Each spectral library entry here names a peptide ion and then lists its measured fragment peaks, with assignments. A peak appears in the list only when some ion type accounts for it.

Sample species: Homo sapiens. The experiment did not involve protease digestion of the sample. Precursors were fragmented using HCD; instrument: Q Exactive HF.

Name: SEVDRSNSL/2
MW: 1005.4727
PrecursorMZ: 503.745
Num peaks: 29
72.08 13 Imm-V
84.05 2 Imm-E-H2O
86.10 25 Imm-L/I
87.06 2 Imm-N
102.06 5 Imm-E
132.10 28 y1
189.09 100 a2
199.07 3 b2-H2O
201.12 8 y2-H2O
202.08 2 SN internal
217.08 87 b2
219.13 30 y2
316.15 3 b3
385.68 3 b7-H2O²⁺
559.28 3 y5-NH3
576.31 10 y5
587.28 4 b5
673.33 3 y6-H2O
674.31 9 b6
691.34 35 y6
760.36 4 a7
770.34 2 b7-H2O
772.39 5 y7-H2O
773.38 16 y7-NH3
788.35 14 b7
790.41 85 y7
847.39 4 a8
857.38 4 b8-H2O
875.39 7 b8
Posterior probability: 99%